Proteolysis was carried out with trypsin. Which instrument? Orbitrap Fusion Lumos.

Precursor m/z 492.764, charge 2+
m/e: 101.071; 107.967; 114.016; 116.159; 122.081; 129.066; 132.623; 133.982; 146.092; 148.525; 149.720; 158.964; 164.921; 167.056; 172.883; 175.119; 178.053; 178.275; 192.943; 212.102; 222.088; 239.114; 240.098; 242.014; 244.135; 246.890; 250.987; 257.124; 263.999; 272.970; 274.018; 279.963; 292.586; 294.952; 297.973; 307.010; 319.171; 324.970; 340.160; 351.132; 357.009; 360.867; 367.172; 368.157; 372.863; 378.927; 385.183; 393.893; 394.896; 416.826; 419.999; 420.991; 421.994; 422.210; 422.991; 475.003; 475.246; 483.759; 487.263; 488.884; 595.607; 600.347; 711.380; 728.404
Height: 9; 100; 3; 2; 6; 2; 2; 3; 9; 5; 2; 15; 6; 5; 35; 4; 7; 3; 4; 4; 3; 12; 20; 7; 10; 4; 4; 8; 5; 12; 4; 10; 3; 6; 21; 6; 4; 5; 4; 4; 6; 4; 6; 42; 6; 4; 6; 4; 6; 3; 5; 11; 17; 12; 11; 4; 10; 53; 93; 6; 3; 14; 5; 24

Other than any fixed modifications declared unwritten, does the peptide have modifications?
No reportable modification.

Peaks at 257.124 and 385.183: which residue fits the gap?
The difference is 128.059, which corresponds to glutamine (Q), residue mass 128.059.

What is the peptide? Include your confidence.
QQQLPAGSR
Conf.: confident

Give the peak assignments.
101.071: a1
129.066: internal AG
175.119: y1
239.114: b2-H2O
240.098: b2-NH3
244.135: y5++
257.124: b2
319.171: y3
367.172: b3-H2O
368.157: b3-NH3
385.183: b3
483.759: p-H2O++
487.263: y5
600.347: y6
711.380: y7-NH3
728.404: y7